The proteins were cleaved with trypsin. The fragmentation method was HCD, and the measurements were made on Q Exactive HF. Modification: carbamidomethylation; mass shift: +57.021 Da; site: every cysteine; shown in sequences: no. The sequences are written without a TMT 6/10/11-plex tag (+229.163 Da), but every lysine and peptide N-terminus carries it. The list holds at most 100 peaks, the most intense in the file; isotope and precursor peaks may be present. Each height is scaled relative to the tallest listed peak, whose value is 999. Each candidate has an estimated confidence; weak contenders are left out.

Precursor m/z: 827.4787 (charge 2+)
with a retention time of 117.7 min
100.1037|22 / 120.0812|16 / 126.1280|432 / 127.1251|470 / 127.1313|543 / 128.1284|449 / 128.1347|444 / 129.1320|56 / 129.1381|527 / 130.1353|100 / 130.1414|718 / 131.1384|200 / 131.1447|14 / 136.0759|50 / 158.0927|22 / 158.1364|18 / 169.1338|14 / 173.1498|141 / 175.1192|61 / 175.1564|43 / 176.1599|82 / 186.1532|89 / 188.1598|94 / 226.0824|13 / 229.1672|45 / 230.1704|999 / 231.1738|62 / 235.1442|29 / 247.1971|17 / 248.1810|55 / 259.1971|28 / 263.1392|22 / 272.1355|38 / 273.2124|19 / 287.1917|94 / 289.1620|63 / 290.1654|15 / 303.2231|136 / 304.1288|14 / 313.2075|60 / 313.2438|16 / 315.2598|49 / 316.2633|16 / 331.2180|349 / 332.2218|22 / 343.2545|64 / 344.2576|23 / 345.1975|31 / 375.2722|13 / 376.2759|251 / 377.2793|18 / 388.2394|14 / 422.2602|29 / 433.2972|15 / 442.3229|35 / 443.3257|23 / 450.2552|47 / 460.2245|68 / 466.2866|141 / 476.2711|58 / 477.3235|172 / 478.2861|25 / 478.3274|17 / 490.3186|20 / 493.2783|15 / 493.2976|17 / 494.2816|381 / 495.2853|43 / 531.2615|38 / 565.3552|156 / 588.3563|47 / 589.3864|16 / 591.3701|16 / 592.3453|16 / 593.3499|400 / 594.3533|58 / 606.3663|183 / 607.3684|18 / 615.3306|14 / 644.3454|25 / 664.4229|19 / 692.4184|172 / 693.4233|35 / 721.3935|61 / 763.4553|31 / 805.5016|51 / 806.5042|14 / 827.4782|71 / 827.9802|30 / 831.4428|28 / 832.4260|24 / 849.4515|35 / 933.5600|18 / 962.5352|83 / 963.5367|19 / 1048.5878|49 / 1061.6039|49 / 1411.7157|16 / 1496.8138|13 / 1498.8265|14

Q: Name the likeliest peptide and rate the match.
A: TYVVLQDETK 0.99

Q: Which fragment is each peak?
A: 126.13 -> tag reporter | 127.13 -> tag reporter | 127.13 -> tag reporter | 128.13 -> tag reporter | 128.13 -> tag reporter | 129.13 -> tag reporter | 129.14 -> tag reporter | 130.14 -> tag reporter | 130.14 -> tag reporter | 131.14 -> tag reporter | 131.14 -> tag reporter | 136.08 -> immonium Y | 230.17 -> whole tag | 231.17 -> whole tag iso1 | 235.14 -> int(YV-CO) | 263.14 -> int(YV) | 303.22 -> a1 | 331.22 -> b1 | 332.22 -> b1 iso1 | 376.28 -> y1 | 377.28 -> y1 iso1 | 466.29 -> a2 | 476.27 -> b2-H2O | 477.32 -> y2 | 478.33 -> y2 iso1 | 494.28 -> b2 | 495.29 -> b2 iso1 | 565.36 -> a3 | 588.36 -> y3-H2O | 593.35 -> b3 | 594.35 -> b3 iso1 | 606.37 -> y3 | 607.37 -> y3 iso1 | 664.42 -> a4 | 692.42 -> b4 | 693.42 -> b4 iso1 | 721.39 -> y4 | 805.50 -> b5 | 806.50 -> b5 iso1 | 827.48 -> parent²⁺ | 827.98 -> parent²⁺ iso1 | 831.44 -> y5-H2O | 832.43 -> y5-NH3 | 849.45 -> y5 | 933.56 -> b6 | 962.54 -> y6 | 963.54 -> y6 iso1 | 1048.59 -> b7 | 1061.60 -> y7

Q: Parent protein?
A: sulfate adenylyltransferase (EMIHUDRAFT_415495, R1DAZ7), residues 261 to 270.

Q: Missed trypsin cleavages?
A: Missed cleavages: none.

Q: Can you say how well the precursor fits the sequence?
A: theoretical_mz=827.4768; error=+2.3 ppm.

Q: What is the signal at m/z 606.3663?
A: The peak at m/z 606.3663 is the ion y3, which here means the last 3 residues (ETK), charge 1+.